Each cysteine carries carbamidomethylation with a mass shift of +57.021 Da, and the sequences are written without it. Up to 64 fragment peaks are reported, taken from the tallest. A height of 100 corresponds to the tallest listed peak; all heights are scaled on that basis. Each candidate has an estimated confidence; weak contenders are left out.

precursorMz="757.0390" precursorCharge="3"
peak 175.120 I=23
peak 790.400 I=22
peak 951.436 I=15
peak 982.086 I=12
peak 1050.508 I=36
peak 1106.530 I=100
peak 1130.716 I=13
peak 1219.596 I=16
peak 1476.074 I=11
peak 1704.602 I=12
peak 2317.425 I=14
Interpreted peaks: 175.12: y1+ +R, 790.40: y7+, 1106.53: y11+, 951.44: b7+, 1050.51: b8+ +V
Rank 1: M[Oxidation]IQRENYVIGGAMTDVKGDR
Confidence: 0.90
Runners-up: none in contention
PTMs: oxidation on M1
Monoisotopic mass: 2268.0991 Da
Precursor mass error: -1.7 ppm
Matched intensity: 72%
Cleavages seen: 5 of 19
Precursor neutral mass: 2268.095 Da

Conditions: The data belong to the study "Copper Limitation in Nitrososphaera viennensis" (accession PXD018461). The sample comes from Nitrososphaera viennensis EN76. Conditions of this sample: strain: EN76; material: cells; treatment: copper limitation (TETA chelator); time: 13 days; extract: TRIzol protein extract. The enzyme used for digestion was trypsin. The instrument used was Q Exactive Plus. Multiply charged fragments may be listed at their singly charged m/z, since the data were charge-deconvoluted.